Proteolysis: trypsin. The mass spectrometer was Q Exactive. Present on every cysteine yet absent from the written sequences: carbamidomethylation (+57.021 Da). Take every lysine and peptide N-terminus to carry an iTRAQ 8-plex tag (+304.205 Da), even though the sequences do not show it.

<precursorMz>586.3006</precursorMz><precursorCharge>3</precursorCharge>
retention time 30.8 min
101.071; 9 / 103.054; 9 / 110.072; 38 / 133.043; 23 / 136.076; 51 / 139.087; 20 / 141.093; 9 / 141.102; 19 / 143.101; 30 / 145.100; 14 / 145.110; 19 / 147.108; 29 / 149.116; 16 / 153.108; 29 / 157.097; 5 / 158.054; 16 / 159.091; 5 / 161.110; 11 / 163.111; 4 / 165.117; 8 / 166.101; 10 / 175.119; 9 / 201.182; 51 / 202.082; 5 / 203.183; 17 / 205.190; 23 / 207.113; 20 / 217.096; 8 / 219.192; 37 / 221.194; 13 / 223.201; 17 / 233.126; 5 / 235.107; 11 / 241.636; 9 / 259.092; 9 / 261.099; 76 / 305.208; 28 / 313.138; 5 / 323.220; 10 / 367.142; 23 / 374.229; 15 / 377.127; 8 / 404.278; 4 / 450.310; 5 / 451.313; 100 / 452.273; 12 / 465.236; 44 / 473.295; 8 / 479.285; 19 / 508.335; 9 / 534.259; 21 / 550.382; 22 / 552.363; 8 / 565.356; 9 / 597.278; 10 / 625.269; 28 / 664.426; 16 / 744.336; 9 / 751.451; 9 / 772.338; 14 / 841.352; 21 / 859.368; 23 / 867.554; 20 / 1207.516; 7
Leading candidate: CCFSFSNVK (99%)
Chemical formula: C63[13C]14H121N19[15N]2O21S2
Intensity explained: 30%
From protein: C-C motif chemokine (CCL38.4, A0A345D740)
Protein's organism: Ctenopharyngodon idella
Fragment ions: 451.313 -> y1+ | 550.382 -> y2+ | 664.426 -> y3+ | 751.451 -> y4+ | 465.236 -> b1+ | 625.269 -> b2+ | 772.338 -> b3+ | 859.368 -> b4+ | 1207.516 -> b7+ | 841.352 -> b4-H2O+ | 597.278 -> a2+ | 744.336 -> a3+ | 133.043 -> Imm-C(cam) | 305.208 -> whole tag